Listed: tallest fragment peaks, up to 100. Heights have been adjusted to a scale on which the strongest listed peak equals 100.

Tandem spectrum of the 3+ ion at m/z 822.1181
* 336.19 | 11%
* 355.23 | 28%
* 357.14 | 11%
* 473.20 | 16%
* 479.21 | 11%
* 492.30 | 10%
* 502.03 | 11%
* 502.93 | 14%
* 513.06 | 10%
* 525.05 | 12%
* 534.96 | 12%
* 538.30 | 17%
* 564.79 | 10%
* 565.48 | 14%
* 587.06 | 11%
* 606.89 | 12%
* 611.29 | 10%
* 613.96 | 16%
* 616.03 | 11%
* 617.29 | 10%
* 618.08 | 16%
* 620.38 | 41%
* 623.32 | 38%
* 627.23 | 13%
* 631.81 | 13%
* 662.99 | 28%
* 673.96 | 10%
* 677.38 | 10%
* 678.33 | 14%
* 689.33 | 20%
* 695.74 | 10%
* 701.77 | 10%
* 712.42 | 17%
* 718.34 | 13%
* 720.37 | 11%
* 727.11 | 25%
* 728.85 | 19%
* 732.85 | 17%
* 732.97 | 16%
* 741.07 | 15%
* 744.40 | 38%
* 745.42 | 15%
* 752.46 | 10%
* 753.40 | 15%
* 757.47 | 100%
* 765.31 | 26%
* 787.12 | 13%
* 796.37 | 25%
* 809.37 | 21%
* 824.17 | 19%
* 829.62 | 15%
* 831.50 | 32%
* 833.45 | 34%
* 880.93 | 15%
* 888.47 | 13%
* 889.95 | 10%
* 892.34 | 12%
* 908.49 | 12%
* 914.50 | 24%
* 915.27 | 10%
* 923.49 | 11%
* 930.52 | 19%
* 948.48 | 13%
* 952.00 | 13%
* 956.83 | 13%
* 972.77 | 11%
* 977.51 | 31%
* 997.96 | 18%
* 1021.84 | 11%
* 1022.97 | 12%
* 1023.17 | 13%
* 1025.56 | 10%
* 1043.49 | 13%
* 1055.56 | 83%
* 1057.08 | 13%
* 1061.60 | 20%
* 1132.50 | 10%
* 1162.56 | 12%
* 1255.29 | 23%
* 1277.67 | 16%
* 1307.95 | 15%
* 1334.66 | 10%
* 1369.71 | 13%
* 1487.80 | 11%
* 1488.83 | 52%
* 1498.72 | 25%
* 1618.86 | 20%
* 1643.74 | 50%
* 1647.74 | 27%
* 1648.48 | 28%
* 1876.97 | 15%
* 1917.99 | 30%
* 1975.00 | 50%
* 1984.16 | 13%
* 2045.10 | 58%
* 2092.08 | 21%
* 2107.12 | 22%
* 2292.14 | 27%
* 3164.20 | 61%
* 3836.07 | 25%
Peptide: LLQPPAPIM[Oxidation]PLDTNW[Trp->Kynurenin]PLLTVSK
Confidence: 35%
Runners-up: LLQPPAP[Oxidation]IMPLDTNW[Trp->Kynurenin]PLLTVSK (confidence 5%)
These differ only in where the modification sits.
Precursor neutral mass: 2463.332 Da
Fragment ions, assuming the first: 355.23 is b3, 473.20 is int. M[Oxidation]PLD, 620.38 is b6, 623.32 is int. PPAPIM[Oxidation], 744.40 is y13(2+), 757.47 is y7, 930.52 is y8-NH3, 1055.56 is y19(2+), 1061.60 is y9, 1277.67 is y11, 1487.80 is y13, 1917.99 is b17, 2092.08 is y19-H2O

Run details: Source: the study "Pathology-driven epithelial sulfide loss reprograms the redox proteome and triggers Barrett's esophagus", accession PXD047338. Sample from Homo sapiens. Sample details: material: esophageal biopsy. The sample was digested using trypsin. Recorded on timsTOF Pro 2.